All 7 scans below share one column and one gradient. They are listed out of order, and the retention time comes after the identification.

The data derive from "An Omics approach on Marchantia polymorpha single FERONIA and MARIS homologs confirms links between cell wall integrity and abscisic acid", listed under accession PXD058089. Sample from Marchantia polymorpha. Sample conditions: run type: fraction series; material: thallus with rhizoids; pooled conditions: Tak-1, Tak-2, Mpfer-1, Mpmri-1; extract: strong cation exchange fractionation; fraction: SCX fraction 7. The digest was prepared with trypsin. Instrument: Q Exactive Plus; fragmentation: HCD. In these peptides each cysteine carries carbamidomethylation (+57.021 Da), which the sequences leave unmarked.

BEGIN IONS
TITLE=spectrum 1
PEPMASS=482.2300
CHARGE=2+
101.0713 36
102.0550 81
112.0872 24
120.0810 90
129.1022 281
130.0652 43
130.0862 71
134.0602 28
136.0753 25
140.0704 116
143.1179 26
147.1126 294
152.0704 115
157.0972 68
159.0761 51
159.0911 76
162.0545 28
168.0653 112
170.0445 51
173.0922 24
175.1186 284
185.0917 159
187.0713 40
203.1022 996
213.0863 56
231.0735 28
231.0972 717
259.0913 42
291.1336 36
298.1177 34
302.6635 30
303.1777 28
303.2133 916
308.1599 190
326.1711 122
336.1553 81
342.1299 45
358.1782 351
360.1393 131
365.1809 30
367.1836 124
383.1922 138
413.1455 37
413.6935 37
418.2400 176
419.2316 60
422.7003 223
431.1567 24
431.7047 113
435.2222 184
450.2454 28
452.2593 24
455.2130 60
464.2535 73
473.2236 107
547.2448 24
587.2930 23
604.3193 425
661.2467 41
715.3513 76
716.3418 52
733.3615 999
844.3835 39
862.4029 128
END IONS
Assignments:
175.1186,y1
303.2133,y2
418.2400,y3
604.3193,y4
302.6635,y4++
733.3615,y5
367.1836,y5++
862.4029,y6
431.7047,y6++
231.0972,b2
360.1393,b3
661.2467,b5
587.2930,y4-NH3
715.3513,y5-H2O
716.3418,y5-NH3
358.1782,y5-H2O++
422.7003,y6-H2O++
213.0863,b2-H2O
342.1299,b3-H2O
203.1022,a2
473.2236,precursor-H2O++
259.0913,internal-EE
413.1455,internal-EWD-H2O
431.1567,internal-EWD
102.0550,imm. E
112.0872,imm. R-NH3
159.0911,imm. W
Rank 1: TEEWDKR (confidence 0.99)
Eluted at 16.4 min

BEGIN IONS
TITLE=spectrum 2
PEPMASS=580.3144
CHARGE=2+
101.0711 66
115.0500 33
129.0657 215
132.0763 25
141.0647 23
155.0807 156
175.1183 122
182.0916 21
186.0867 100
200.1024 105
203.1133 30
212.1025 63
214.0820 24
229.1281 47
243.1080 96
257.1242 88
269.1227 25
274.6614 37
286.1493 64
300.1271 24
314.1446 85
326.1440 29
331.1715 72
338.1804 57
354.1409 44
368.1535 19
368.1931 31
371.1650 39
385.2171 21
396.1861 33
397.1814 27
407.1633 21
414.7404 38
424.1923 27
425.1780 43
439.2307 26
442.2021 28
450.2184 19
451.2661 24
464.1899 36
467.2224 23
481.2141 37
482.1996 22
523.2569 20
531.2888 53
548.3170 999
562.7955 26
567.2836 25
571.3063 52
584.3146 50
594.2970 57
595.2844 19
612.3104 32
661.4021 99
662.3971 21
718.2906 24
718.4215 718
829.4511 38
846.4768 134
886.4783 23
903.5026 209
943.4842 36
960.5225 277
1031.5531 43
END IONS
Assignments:
175.1183,y1
338.1804,y2
451.2661,y3
548.3170,y4
661.4021,y5
718.4215,y6
846.4768,y7
903.5026,y8
960.5225,y9
1031.5531,y10
129.0657,b2
200.1024,b3
257.1242,b4
314.1446,b5
442.2021,b6
612.3104,b8
531.2888,y4-NH3
829.4511,y7-NH3
886.4783,y8-NH3
182.0916,b3-H2O
424.1923,b6-H2O
425.1780,b6-NH3
481.2141,b7-H2O
482.1996,b7-NH3
594.2970,b8-H2O
595.2844,b8-NH3
101.0711,a2
229.1281,a4
286.1493,a5
584.3146,a8
571.3063,precursor-H2O++
115.0500,internal-GG
186.0867,internal-GQ
243.1080,internal-GGQ
300.1271,internal-GGQG
Rank 1: AGAGGQGLPLYR (confidence 0.99)
Eluted at 53.5 min

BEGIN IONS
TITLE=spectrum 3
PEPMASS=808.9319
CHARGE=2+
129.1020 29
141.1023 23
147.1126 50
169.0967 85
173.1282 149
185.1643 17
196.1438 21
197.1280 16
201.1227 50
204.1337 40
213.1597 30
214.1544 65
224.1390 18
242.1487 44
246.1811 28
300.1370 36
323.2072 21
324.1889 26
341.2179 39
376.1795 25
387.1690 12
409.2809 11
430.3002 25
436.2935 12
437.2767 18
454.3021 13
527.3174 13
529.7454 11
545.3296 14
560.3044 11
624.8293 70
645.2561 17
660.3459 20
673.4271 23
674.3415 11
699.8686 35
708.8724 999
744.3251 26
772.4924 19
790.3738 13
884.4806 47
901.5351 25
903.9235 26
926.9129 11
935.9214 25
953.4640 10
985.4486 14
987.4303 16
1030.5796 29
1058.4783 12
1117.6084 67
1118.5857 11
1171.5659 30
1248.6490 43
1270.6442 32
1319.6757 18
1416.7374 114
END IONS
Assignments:
147.1126,y1
246.1811,y2
430.3002,y4
545.3296,y5
673.4271,y6
772.4924,y7
901.5351,y8
1030.5796,y9
1117.6084,y10
1248.6490,y11
624.8293,y11++
1319.6757,y12
660.3459,y12++
1416.7374,y13
708.8724,y13++
201.1227,b2
129.1020,y1-H2O
527.3174,y5-H2O
699.8686,y13-H2O++
173.1282,a2
141.1023,internal-PA-CO
169.0967,internal-PA
185.1643,internal-LV-CO
197.1280,internal-VP
213.1597,internal-LV
300.1370,internal-PAM
387.1690,internal-PAMS
645.2561,internal-PAMSEE
Rank 1: TVPAMSEEVKDALVK (confidence 0.99)
Eluted at 72.2 min

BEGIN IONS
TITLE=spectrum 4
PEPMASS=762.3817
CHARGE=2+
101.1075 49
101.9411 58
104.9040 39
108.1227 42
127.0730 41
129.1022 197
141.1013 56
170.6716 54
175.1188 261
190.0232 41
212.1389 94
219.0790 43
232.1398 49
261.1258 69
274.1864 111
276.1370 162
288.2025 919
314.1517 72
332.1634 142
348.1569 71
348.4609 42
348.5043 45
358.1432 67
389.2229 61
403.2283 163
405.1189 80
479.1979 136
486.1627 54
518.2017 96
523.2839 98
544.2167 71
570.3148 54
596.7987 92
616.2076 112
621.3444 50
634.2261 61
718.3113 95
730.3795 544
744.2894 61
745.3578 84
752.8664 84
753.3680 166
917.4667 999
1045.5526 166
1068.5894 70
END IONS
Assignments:
175.1188,y1
274.1864,y2
403.2283,y3
917.4667,y8
1045.5526,y9
523.2839,y9++
596.7987,y10++
219.0790,b2
332.1634,b3
479.1979,b4
314.1517,b3-H2O
730.3795,precursor-CH4SO++
753.3680,precursor-H2O++
261.1258,internal-LM(+15.99)
276.1370,internal-M(+15.99)K
348.1569,internal-SLM(+15.99)
389.2229,internal-LM(+15.99)K
101.1075,imm. K
Rank 1: MSLM(+15.99)KPTTNTEVR (confidence 0.99)
Eluted at 38.5 min

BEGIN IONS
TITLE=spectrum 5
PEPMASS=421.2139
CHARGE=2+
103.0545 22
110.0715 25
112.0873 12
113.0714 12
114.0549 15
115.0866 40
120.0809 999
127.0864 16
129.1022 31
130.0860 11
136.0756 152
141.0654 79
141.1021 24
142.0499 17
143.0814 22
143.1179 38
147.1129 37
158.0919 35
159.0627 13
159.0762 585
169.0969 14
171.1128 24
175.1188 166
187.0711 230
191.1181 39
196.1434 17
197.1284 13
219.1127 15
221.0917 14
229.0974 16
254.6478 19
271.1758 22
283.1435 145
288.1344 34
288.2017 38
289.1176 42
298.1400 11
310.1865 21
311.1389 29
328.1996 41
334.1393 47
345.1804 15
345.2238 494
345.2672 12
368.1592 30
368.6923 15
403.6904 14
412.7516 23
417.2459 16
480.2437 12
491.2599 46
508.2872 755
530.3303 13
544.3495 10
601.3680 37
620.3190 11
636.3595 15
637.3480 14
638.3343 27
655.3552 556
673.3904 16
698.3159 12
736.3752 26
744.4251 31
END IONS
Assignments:
175.1188,y1
288.2017,y2
345.2238,y3
508.2872,y4
254.6478,y4++
655.3552,y5
187.0711,b2
334.1393,b3
158.0919,y1-NH3
271.1758,y2-NH3
328.1996,y3-NH3
491.2599,y4-NH3
638.3343,y5-NH3
159.0762,a2
143.1179,internal-GI-CO
171.1128,internal-GI
191.1181,internal-AF-CO
219.1127,internal-AF
221.0917,internal-YG
283.1435,internal-FY-CO
311.1389,internal-FY
368.1592,internal-FYG
112.0873,imm. R-NH3
120.0809,imm. F
136.0756,imm. Y
Rank 1: DAFYGIR (confidence 0.99)
Eluted at 56.3 min

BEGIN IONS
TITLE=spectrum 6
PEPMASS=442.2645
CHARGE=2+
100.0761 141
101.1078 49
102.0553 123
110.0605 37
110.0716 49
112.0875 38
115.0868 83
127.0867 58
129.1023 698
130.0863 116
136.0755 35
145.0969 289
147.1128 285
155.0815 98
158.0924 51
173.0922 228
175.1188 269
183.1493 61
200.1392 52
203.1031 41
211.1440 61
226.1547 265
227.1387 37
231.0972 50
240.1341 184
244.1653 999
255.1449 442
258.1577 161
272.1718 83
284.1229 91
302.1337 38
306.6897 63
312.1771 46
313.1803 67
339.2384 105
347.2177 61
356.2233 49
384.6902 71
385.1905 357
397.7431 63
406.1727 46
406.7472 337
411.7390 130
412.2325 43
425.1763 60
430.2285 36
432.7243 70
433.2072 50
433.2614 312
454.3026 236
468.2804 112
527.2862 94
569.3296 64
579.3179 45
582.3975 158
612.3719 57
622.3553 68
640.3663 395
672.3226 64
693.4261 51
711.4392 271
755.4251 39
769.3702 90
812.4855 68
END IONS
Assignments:
147.1128,y1
244.1653,y2
454.3026,y4
582.3975,y5
711.4392,y6
356.2233,y6++
812.4855,y7
406.7472,y7++
173.0922,b2
302.1337,b3
430.2285,b4
527.2862,b5
640.3663,b6
129.1023,y1-H2O
130.0863,y1-NH3
226.1547,y2-H2O
227.1387,y2-NH3
339.2384,y3-H2O
693.4261,y6-H2O
347.2177,y6-H2O++
397.7431,y7-H2O++
155.0815,b2-H2O
284.1229,b3-H2O
622.3553,b6-H2O
312.1771,b6-NH3++
145.0969,a2
612.3719,a6
433.2614,precursor-H2O++
183.1493,internal-PI-CO
203.1031,internal-TE-CO
211.1440,internal-PI
231.0972,internal-TE
468.2804,internal-EKPI
101.1078,imm. K
102.0553,imm. E
Rank 1: ATEKPIPK (confidence 0.99)
Eluted at 7.1 min

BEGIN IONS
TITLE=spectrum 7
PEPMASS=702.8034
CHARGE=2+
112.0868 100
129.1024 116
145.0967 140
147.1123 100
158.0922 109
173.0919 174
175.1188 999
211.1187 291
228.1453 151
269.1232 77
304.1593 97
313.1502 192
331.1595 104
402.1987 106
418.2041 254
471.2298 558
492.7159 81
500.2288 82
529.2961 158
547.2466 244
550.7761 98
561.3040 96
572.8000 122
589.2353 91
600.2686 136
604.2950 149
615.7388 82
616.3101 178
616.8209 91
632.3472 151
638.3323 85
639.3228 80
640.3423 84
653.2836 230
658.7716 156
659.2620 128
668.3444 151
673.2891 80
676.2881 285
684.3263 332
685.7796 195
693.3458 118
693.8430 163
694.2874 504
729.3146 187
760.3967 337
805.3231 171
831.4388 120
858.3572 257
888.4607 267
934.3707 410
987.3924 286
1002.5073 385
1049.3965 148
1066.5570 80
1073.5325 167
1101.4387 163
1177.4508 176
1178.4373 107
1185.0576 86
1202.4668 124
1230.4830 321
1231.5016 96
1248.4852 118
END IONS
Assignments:
175.1188,y1
304.1593,y2
418.2041,y3
547.2466,y4
676.2881,y5
805.3231,y6
934.3707,y7
1049.3965,y8
1177.4508,y9
589.2353,y9++
228.1453,b2
471.2298,b4
600.2686,b5
729.3146,b6
858.3572,b7
987.3924,b8
1101.4387,b9
1230.4830,b10
615.7388,b10++
158.0922,y1-NH3
659.2620,y5-NH3
658.7716,y10-NH3++
211.1187,b2-NH3
694.2874,precursor-NH3++
112.0868,imm. R-NH3
Rank 1: ARQDEEEENER (confidence 0.99)
Eluted at 6.1 min